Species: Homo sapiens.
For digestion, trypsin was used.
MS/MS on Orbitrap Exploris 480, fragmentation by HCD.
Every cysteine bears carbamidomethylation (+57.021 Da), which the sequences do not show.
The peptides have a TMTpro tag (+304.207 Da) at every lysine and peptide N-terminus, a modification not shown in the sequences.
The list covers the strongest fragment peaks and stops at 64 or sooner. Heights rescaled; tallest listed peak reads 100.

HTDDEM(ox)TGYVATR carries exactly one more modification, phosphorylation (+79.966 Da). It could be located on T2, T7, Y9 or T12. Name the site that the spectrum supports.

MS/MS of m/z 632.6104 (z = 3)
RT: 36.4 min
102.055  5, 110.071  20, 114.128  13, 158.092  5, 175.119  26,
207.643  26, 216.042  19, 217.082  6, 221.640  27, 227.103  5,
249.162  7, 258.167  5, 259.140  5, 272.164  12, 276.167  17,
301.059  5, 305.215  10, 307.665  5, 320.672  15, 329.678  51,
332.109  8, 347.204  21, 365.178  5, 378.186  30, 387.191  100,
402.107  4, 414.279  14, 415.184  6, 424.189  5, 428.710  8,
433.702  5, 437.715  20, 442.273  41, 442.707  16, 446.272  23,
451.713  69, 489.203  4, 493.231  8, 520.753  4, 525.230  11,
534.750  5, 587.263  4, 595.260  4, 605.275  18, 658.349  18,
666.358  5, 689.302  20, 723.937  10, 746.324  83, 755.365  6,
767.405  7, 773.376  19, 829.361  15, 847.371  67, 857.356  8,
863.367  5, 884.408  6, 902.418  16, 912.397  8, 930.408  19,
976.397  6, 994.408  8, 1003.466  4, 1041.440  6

Y9, not T7, is consistent with y5 at 689.302 and y6 at 746.324. Fits Y9, not T12: y2 at 276.167, y3 at 347.204 and y4 at 446.272. b4²⁺ at 387.191, b5²⁺ at 451.713 and y6 at 746.324 can be explained by Y9 but not by T2. The modification lies on Y9, hence HTDDEM(ox)TGY(ph)VATR.

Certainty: secure, 99%
Annotation:
  102.055 E immonium
  110.071 H immonium
  158.092 y1-NH3
  175.119 y1
  216.042 Y(ph) immonium
  217.082 int. TD
  221.640 b1²⁺
  259.140 y2-NH3
  272.164 b2²⁺
  276.167 y2
  301.059 int. GY(ph)
  305.215 tag ion
  320.672 b3-H2O²⁺
  329.678 b3²⁺
  332.109 int. TDD
  347.204 y3
  378.186 b4-H2O²⁺
  387.191 b4²⁺
  402.107 int. TGY(ph)
  414.279 a1
  415.184 y7-H2O²⁺
  424.189 y7²⁺
  442.273 b1
  442.707 b5-H2O²⁺
  446.272 y4
  451.713 b5²⁺
  525.230 b6²⁺
  595.260 b8-H2O²⁺
  658.349 b3
  689.302 y5
  746.324 y6
  755.365 b4-H2O
  773.376 b4
  829.361 y7-H2O
  847.371 y7
  884.408 b5-H2O
  902.418 b5
  930.408 y8-CH4SO
  976.397 y8-H2O
  994.408 y8